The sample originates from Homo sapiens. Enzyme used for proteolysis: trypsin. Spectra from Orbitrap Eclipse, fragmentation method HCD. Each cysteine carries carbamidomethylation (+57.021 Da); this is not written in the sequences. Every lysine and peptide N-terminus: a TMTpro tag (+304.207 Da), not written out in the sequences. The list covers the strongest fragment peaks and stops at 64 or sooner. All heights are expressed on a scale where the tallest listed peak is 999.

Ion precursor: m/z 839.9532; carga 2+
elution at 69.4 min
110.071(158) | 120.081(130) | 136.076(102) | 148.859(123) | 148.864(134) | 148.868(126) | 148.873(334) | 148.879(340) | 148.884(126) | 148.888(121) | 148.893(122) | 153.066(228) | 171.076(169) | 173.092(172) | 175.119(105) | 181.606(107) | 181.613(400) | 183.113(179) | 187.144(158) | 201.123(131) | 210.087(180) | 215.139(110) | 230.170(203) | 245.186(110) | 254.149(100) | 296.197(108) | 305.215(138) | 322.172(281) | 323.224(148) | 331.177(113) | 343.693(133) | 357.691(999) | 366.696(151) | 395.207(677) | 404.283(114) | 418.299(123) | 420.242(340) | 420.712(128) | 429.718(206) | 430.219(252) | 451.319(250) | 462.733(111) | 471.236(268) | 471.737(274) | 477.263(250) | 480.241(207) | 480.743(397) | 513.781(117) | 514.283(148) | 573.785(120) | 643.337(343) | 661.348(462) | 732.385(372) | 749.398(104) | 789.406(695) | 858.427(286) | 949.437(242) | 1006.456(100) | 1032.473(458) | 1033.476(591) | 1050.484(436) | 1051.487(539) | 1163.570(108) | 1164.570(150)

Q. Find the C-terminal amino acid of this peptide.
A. Leucine or isoleucine [L/I].

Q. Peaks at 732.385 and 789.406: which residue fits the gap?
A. That is a gap of 57.021, so it matches glycine (G) (residue mass 57.021).

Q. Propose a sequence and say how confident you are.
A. DGPSAGCTIVTALL [confident]

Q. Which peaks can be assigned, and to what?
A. 789.406 [b6], 1033.476 [b8-H2O iso1], 1051.487 [b8 iso1], 661.348 [b4], 1032.473 [b8-H2O], 1050.484 [b8], 732.385 [b5], 643.337 [b4-H2O], 420.242 [b1], 477.263 [b2], 949.437 [b7], 1164.570 [b9 iso1], 305.215 [cleaved tag], 245.186 [y2], 1163.570 [b9]